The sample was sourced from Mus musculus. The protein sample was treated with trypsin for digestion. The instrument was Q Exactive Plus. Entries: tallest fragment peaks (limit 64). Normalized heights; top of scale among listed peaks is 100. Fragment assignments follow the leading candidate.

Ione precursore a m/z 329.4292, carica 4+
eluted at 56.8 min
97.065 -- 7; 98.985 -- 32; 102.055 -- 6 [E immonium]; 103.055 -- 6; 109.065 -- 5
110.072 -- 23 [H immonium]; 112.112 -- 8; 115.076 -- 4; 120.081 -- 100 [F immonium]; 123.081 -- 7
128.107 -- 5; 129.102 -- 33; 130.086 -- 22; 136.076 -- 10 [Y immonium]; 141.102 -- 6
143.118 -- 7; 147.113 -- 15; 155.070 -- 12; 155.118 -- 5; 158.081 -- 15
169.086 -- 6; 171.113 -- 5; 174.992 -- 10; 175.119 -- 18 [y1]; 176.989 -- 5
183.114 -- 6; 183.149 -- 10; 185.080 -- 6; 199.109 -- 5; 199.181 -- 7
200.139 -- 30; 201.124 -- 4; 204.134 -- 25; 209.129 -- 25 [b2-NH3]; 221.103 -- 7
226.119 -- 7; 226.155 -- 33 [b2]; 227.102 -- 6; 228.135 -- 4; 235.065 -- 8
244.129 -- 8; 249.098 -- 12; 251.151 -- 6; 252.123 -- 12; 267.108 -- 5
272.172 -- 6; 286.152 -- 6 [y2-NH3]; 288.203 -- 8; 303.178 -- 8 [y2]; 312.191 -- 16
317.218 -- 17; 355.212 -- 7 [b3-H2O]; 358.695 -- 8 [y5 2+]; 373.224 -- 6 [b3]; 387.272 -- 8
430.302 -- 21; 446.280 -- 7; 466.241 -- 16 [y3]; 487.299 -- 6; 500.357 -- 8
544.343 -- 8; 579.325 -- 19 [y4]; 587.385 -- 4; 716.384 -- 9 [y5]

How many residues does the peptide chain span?
10 amino acid residues.

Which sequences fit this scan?
KPFPEHLYQR
Probability correct: 99%
Could also be: -

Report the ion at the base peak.
m/z 120.081 is assigned as F immonium, that is, the immonium ion of phenylalanine.

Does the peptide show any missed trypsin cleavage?
No site was missed.

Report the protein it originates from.
Dihydropyrimidinase-related protein 1 (Crmp1, P97427), residues 472 to 481.

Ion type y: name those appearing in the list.
y1, y2, y3, y4 and y5.